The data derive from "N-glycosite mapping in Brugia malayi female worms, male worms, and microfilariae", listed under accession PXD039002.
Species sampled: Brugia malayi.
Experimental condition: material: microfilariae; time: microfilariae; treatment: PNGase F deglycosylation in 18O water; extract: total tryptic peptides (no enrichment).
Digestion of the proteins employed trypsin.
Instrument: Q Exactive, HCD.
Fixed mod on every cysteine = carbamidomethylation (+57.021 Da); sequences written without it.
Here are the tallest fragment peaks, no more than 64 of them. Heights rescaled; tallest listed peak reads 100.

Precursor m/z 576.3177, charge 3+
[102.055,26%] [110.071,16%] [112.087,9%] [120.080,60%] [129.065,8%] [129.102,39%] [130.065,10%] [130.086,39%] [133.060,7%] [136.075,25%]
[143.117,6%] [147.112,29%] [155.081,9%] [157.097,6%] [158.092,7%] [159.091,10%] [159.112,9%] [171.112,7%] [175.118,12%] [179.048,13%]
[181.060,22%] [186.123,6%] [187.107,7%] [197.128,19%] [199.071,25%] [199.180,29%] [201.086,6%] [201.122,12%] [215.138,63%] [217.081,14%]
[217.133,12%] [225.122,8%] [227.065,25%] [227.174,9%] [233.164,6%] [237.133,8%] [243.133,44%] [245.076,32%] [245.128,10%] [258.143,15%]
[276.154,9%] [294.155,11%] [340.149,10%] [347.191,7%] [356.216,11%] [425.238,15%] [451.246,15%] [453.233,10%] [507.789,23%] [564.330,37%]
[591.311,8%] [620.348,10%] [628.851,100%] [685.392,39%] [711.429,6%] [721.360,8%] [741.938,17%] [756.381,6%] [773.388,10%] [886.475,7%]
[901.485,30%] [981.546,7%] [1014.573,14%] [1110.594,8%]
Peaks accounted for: 147.112 y1 +K, 276.154 y2 +E, 347.191 y3 +A, 591.311 y5 +PF, 901.485 y8 +GPR, 451.246 y8++, 1014.573 y9 +L, 507.789 y9++, 564.330 y10++ +L, 628.851 y11++ +E, 685.392 y12++ +I, 741.938 y13++ +L, 245.076 b2 +ED, 129.102 y1-H2O, 130.086 y1-NH3, 258.143 y2-H2O, 227.065 b2-H2O, 340.149 b3-H2O, 453.233 b4-H2O, 102.055 a1, 217.081 a2, 143.117 internal LG-CO, 155.081 internal GP, 171.112 internal LG, 199.180 internal LI-CO, 201.086 internal AE, 215.138 internal IE-CO, 217.133 internal PF-CO, 225.122 internal IE-H2O, 227.174 internal LI, 243.133 internal IE, 245.128 internal PF, 356.216 internal LIE, 112.087 immonium R-NH3, 120.080 immonium F
Peptide matches:
1) EDLIELLGPRPFAEK - 99%
Formula: C79H127N19O24
Theoretical neutral mass: 1725.9301 Da
Error: +0.7 ppm
Intensity explained: 72%
Species: Brugia malayi
Precursor neutral mass: 1725.931 Da